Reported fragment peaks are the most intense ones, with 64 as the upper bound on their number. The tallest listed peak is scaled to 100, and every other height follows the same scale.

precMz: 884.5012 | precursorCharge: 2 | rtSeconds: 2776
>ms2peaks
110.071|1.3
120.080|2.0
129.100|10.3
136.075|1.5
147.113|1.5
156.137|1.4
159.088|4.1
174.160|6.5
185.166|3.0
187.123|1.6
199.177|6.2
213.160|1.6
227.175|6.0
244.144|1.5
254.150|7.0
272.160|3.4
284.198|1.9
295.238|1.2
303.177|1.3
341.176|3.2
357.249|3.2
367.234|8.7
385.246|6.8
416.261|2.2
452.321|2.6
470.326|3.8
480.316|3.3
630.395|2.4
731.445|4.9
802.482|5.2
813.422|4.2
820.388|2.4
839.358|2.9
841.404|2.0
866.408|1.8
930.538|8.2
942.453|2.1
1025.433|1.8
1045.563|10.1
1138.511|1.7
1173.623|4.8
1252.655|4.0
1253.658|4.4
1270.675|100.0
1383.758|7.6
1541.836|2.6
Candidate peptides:
  LLGTLPQDQATTLLQR | 99%
Modifications: none | Elemental formula: C77H134N22O25 | Explained intensity: 75% | Cleavages seen: 12 of 15 | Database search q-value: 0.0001 | Order not shown by the fragments: T12-L13, Q15-R16
Assigned peaks:
  303.177 y2
  416.261 y3
  630.395 y5
  731.445 y6
  802.482 y7
  930.538 y8
  1045.563 y9
  1173.623 y10
  1270.675 y11
  1383.758 y12
  1541.836 y14
  227.175 b2
  284.198 b3
  385.246 b4
  1252.655 y11-H2O
  1253.658 y11-NH3
  367.234 b4-H2O
  480.316 b5-H2O
  199.177 a2
  357.249 a4
  254.150 internal-LGT-H2O
  272.160 internal-LGT

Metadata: Digestion protease: trypsin.